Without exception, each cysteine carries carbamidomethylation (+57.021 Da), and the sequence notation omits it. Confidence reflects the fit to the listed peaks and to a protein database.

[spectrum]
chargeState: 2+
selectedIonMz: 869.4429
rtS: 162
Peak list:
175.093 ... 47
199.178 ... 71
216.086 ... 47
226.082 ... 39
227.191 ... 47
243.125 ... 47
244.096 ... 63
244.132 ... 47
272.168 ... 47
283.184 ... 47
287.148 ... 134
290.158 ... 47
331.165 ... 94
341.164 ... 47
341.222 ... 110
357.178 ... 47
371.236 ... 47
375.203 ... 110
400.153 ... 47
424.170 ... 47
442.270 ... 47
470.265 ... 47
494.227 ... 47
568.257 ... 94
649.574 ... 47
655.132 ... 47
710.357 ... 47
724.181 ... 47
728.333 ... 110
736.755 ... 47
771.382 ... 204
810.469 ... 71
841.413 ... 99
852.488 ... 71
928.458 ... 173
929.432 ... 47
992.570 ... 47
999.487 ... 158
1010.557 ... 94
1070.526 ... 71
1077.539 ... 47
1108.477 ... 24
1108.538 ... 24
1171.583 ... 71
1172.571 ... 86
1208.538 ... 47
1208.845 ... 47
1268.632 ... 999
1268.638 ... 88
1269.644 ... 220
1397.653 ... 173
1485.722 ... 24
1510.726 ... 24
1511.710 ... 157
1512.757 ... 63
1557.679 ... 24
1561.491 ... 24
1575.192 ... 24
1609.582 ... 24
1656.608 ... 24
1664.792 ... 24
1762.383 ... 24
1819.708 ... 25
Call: IINEPTAASLAYGFDR
Certainty: confident
Mods: none | Elemental formula: C78H120N20O25 | Mass error: -1.2 ppm | Bonds covered: 10 of 15 | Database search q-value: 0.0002 | Neutral mass: 1736.871 Da | Residues the ladder does not order: A11-Y12, G13-R16
Fragment assignments: 494.227 [y4], 728.333 [y6], 841.413 [y7], 928.458 [y8], 999.487 [y9], 1070.526 [y10], 1171.583 [y11], 1268.632 [y12], 1397.653 [y13], 1511.710 [y14], 341.222 [b3], 470.265 [b4], 1010.557 [b10], 199.178 [a2], 357.178 [internal-INE], 1269.644 [y12 isotope]

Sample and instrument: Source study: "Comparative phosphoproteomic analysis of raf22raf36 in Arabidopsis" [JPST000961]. Derived from Arabidopsis thaliana. Protein digestion was performed with trypsin. The mass spectrometer was TripleTOF 5600.